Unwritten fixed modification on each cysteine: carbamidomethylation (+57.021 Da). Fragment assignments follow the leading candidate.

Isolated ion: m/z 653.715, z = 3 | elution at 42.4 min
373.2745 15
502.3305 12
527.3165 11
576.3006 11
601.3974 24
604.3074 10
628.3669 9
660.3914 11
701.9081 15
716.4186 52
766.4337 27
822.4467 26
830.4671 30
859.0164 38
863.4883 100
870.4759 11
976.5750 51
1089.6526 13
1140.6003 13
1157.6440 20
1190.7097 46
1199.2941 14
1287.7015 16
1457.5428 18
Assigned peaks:
  373.2745 y3 +LLK
  502.3305 y4 +E
  601.3974 y5 +V
  716.4186 y6 +D
  863.4883 y7 +F
  976.5750 y8 +L
  1089.6526 y9 +L
  1190.7097 y10 +T
  859.0164 y15++
  870.4759 b8
Potential peptides: {"NQGLIDKTLLFDVELLK": "99%"}
Chemical formula: C90H151N21O27
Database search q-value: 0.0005

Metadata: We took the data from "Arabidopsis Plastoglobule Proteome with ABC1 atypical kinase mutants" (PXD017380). The sample comes from Arabidopsis thaliana. Recorded for this sample: strain: Col-0; time: 2.5 weeks growth; medium: soil, 16 hour photoperiod. Protein cleavage by trypsin. The mass spectrometer was Q Exactive.